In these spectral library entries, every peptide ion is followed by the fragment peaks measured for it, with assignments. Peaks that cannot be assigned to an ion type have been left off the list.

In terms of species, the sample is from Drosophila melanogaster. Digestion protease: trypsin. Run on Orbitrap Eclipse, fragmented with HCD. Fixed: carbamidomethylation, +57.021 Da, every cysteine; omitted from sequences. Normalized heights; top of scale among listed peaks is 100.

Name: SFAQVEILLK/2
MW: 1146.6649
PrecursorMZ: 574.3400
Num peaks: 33
120.081 19 imm(F)
129.102 23 y1-H2O
130.086 5 y1-NH3
147.113 10 y1
200.103 10 internal-AQ
201.123 5 internal-VE-CO
207.113 100 a2
219.113 3 internal-FA
227.175 2 internal-IL
229.118 3 internal-VE
235.108 37 b2
260.197 8 y2
299.172 3 internal-AQV
306.145 7 b3
342.202 5 internal-VEI
347.171 2 internal-FAQ
356.220 2 internal-EIL
357.178 3 internal-QVE
373.281 8 y3
412.765 3 y7-H2O 2+
428.214 6 internal-AQVE
455.287 4 internal-VEIL
469.302 2 internal-EILL
470.261 4 internal-QVEI
486.364 8 y4
565.332 3 precursor-H2O 2+
615.408 12 y5
714.476 27 y6
824.522 3 y7-H2O
825.506 15 y7-NH3
842.535 15 y7
896.552 2 y8-NH3
913.571 42 y8
Reliability: 99%